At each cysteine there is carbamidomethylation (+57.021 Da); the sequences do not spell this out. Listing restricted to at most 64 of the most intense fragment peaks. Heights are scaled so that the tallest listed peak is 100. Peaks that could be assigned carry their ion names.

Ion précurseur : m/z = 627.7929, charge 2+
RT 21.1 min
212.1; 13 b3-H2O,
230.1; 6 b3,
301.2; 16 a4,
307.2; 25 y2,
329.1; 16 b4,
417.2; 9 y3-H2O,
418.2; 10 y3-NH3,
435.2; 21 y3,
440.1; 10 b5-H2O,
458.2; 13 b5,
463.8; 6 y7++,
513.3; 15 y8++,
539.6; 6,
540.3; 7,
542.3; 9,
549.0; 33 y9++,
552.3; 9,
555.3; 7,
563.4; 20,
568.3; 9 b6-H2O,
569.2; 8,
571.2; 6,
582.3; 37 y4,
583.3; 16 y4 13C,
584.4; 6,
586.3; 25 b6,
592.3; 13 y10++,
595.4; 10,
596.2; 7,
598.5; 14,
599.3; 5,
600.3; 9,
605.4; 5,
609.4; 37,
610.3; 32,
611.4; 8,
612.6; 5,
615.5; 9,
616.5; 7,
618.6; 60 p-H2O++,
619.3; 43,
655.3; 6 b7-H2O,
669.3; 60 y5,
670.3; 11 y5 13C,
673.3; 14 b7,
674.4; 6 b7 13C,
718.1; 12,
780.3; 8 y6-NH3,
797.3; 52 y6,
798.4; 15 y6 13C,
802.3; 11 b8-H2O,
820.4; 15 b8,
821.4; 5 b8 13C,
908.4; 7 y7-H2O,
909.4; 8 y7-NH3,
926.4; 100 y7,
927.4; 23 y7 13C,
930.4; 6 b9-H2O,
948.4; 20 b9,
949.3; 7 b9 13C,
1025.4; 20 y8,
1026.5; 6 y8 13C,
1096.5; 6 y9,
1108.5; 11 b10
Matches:
1. ASAVEQSFQCK | 99%
Mods: only the fixed ones
Mass error: +0.2 ppm
Bonds covered: 10 of 10
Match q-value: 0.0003

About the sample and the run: The sample: run type: standard; material: synthetic tryptic peptide pool. MS2 spectra: CID, acquired on Orbitrap Fusion ETD. Fragment masses are of low resolution, good to about 0.5 m/z. Origin: chemical peptide synthesis.